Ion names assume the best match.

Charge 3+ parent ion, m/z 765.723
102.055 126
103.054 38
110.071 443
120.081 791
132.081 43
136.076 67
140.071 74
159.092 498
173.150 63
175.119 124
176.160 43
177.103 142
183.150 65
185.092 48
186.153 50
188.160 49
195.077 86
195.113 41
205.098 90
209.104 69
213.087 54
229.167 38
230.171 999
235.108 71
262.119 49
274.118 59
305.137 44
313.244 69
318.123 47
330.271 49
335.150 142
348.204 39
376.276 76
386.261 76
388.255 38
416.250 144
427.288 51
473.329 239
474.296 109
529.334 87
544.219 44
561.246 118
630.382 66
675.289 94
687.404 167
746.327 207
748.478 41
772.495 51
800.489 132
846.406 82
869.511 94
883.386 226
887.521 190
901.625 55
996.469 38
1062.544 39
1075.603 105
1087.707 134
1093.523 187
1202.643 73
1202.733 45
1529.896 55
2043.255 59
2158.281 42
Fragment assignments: 175.12 y1 +R, 335.15 y2 +C[+57.0215], 561.25 y4 +PE, 675.29 y5 +N, 746.33 y6 +A, 883.39 y7 +H, 996.47 y8 +L, 1093.52 y9 +P, 416.25 b1 +[+229.1629]-W, 529.33 b2 +I, 630.38 b3 +T, 687.40 b4 +G, 800.49 b5 +L, 887.52 b6 +S, 1202.64 b8 +WE, 318.12 y2-NH3, 544.22 y4-NH3, 869.51 b6-H2O, 388.26 a1, 772.50 a5, 209.10 internal HA, 274.12 internal SW, 348.20 internal PLH, 102.06 imm. E, 110.07 imm. H, 159.09 imm. W, 230.17 intact tag
Sequences that fit:
- [+229.1629]-WITGLSWEPLHANPEC[+57.0215]R [0.99]
Modifications: a TMT 6/10/11-plex tag on the N-terminus and carbamidomethylation on C16; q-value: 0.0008; Source protein: Notchless protein homolog 1 (NLE1, Q9NVX2); Organism: Homo sapiens; Precursor neutral mass: 2294.147 Da

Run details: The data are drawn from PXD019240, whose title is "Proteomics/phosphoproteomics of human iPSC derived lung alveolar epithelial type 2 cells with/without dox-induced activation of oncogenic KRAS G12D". Taxonomy: Homo sapiens. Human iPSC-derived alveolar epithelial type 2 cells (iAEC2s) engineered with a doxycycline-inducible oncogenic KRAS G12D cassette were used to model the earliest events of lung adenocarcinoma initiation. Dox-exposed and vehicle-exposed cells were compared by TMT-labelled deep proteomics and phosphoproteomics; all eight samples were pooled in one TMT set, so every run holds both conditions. Experimental condition: strain: iPSC line with NKX2-1 GFP and SFTPC tdTomato reporters; material: iPSC-derived alveolar epithelial type 2 cells; genotype: doxycycline-inducible KRAS G12D in AAVS1; extract: whole proteome; tmt mix: doxycycline vs vehicle. Proteolytic enzyme: trypsin. Analysis was carried out on Q Exactive HF-X. The software merged each recognised isotope cluster into one peak at charge 1.